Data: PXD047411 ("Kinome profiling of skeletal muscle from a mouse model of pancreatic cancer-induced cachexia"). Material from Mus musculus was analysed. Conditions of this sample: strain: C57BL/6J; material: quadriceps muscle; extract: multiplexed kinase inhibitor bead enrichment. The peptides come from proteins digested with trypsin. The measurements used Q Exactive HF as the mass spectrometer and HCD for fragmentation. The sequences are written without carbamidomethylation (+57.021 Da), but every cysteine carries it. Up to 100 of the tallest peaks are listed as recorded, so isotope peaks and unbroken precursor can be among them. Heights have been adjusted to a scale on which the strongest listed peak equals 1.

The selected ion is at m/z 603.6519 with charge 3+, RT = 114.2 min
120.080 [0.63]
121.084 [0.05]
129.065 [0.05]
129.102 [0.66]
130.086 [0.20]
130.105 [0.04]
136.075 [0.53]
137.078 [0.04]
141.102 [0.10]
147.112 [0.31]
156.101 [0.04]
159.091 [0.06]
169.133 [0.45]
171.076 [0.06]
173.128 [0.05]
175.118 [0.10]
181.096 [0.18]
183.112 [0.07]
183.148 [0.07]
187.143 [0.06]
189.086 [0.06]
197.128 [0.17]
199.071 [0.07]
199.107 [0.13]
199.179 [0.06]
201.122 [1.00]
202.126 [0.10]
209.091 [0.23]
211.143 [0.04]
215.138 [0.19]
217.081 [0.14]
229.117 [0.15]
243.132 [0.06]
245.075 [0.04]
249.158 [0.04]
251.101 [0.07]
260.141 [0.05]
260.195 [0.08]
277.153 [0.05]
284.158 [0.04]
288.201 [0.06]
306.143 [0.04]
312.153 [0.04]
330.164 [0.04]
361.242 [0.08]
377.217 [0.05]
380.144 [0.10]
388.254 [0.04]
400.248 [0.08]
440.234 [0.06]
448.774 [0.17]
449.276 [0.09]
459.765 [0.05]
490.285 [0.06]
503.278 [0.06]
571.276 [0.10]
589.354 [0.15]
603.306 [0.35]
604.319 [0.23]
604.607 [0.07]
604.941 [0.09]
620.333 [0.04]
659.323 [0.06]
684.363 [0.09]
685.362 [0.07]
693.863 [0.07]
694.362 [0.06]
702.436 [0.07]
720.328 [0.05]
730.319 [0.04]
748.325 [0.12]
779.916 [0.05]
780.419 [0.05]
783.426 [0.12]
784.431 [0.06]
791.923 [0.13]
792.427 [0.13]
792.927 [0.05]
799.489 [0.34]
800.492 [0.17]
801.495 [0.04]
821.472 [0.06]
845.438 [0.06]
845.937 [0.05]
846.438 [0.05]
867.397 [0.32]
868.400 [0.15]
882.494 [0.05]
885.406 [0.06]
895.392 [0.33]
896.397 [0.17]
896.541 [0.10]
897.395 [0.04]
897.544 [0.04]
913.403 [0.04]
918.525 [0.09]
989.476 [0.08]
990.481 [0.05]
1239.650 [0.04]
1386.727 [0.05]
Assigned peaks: no ion series assigned
Possible peptides: unknown